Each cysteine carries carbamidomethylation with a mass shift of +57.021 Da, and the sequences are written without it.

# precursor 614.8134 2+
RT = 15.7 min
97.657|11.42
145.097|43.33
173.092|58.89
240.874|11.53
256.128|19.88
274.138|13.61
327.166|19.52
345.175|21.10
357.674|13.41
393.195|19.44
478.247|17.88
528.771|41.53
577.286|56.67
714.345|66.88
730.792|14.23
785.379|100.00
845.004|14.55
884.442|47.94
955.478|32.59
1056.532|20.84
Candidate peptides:
  TATAVAHCK[+114.0429]R, probability 99%
PTMs: a diglycine remnant of ubiquitin on K9
Molecular formula: C49H85N19O16S
Monoisotopic mass: 1227.6142 Da
Precursor mass error: -1.6 ppm
Matched intensity: 90%
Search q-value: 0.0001
Ions assigned: 577.286 y3 +CK[+114.0429]R, 714.345 y4 +H, 785.379 y5 +A, 393.195 y5^2, 884.442 y6 +V, 955.478 y7 +A, 478.247 y7^2, 1056.532 y8 +T, 528.771 y8^2, 173.092 b2 +TA, 274.138 b3 +T, 345.175 b4 +A, 256.128 b3-H2O, 327.166 b4-H2O, 145.097 a2

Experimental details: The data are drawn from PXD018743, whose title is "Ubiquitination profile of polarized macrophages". Derived from Mus musculus. The sample: material: macrophages; treatment: lipopolysaccharide; extract: K-ε-GG ubiquitin remnant peptide enrichment. The digesting enzyme was trypsin. Instrument = Q Exactive; fragmentation = HCD.